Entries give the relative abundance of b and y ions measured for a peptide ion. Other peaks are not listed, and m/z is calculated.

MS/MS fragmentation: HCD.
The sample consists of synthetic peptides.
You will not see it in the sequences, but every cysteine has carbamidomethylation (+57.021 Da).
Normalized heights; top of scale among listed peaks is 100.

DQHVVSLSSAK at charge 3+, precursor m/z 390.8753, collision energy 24
147.113	17	y1+
196.611	6	y4++
218.150	13	y2+
290.148	6	b5++
305.182	20	y3+
333.664	9	b6++
381.152	35	b3+
390.206	6	b7++
392.214	100	y4+
480.220	47	b4+
505.298	29	y5+
579.289	18	b5+
592.330	70	y6+
666.321	22	b6+

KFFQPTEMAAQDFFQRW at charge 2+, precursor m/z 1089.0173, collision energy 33
205.097	8	y1+
276.171	33	b2+
361.198	21	y2+
489.257	92	y3+
551.298	42	b4+
636.325	25	y4+
648.350	4	b5+
749.398	4	b6+
783.394	100	y5+
813.872	29	y13++
878.441	17	b7+
898.421	25	y6+
986.972	8	b16++
1009.481	12	b8+
1026.479	29	y7+
1080.518	42	b9+
1097.516	46	y8+
1151.555	4	b10+
1168.553	46	y9+
1299.594	33	y10+
1394.641	4	b12+
1428.636	12	y11+
1626.737	25	y13+

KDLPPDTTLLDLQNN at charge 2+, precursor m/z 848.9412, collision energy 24
133.061	10	y1+
244.129	8	b2+
247.104	90	y2+
357.213	100	b3+
375.162	49	y3+
454.266	14	b4+
488.246	21	y4+
491.266	4	b9++
547.808	5	b10++
551.319	3	b5+
603.273	26	y5+
605.322	22	b11++
661.864	25	b12++
666.346	16	b6+
716.357	18	y6+
725.893	29	b13++
767.393	18	b7+
782.914	44	b14++
829.441	14	y7+
868.441	25	b8+
930.489	7	y8+
981.525	37	b9+
1031.537	4	y9+
1094.609	64	b10+
1209.636	43	b11+
1243.616	6	y11+
1322.720	37	b12+
1340.669	30	y12+
1450.779	21	b13+

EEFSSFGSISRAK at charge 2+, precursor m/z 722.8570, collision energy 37
147.113	7	y1+
218.150	4	y2+
259.092	71	b2+
359.714	3	y7++
374.251	6	y3+
406.161	9	b3+
433.248	8	y8++
461.283	24	y4+
476.764	6	y9++
520.280	4	y10++
574.367	15	y5+
593.814	4	y11++
661.399	22	y6+
718.421	100	y7+
865.489	63	y8+
952.521	57	y9+
1039.553	65	y10+
1186.621	30	y11+
1315.664	2	y12+